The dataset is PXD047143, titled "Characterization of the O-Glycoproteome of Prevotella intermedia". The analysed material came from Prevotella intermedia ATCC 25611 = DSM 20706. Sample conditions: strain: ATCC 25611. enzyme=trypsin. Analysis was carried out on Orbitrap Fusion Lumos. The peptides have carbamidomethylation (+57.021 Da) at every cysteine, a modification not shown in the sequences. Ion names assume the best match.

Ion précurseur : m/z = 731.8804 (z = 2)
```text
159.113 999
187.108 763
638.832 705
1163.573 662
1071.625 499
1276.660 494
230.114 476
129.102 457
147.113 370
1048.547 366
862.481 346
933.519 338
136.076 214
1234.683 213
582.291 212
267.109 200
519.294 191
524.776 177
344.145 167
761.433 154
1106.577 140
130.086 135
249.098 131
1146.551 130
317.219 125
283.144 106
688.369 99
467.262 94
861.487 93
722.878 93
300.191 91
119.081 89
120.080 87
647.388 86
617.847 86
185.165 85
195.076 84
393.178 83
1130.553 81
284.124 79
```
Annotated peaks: a2 at 159.11, b2 at 187.11, y11^2+ at 638.83, y10 at 1163.57, y11 at 1276.66, y1-H2O at 129.10, y1 at 147.11, y9 at 1048.55, y7 at 862.48, y8 at 933.52, y10^2+ at 582.29, y4 at 519.29, y9^2+ at 524.78, int. LDD at 344.15, y6 at 761.43, y1-NH3 at 130.09, b10 at 1146.55, y3 at 317.22, y12^2+ at 688.37, y8^2+ at 467.26, prec-H2O^2+ at 722.88, b3 at 300.19, y5 at 647.39
Interpretation: SVLDDATNKW(ox)GIK (moderate)
Neutral mass: 1461.746 Da